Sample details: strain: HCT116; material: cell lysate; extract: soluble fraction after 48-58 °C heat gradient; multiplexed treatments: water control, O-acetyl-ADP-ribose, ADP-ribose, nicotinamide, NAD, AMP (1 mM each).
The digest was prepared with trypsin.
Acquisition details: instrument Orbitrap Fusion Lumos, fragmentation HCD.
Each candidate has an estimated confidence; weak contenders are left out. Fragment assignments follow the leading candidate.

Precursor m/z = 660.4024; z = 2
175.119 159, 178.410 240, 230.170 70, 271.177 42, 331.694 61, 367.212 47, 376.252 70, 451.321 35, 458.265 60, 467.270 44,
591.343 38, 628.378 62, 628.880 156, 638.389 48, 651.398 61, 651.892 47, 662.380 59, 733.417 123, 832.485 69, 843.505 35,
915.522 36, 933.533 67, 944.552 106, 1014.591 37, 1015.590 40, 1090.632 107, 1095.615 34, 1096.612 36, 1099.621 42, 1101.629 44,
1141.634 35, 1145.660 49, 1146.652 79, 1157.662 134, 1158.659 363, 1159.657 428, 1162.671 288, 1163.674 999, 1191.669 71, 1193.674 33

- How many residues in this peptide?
  Length: 10 residues.

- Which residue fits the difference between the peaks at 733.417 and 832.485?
  The two peaks differ by 99.068; this matches valine (V), residue mass 99.068.

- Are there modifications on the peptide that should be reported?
  Yes. To report: a TMTpro tag on the N-terminus.

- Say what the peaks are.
  175.119: y1 | 843.505: y8 | 944.552: y9 | 376.252: b1 | 591.343: b3 | 662.380: b4 | 733.417: b5 | 832.485: b6 | 933.533: b7 | 271.177: y2-NH3 | 915.522: b7-H2O | 1014.591: b8-H2O | 651.398: prec-H2O 2+ | 651.892: prec-NH3 2+ | 1015.590: b8-H2O isotope

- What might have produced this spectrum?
  (+304.21)-ATNAAVTVLR
Conf.: secure

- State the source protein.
  T-complex protein 1 subunit theta (CCT8, P50990), residues 511 to 520.

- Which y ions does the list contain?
  y1, y8 and y9.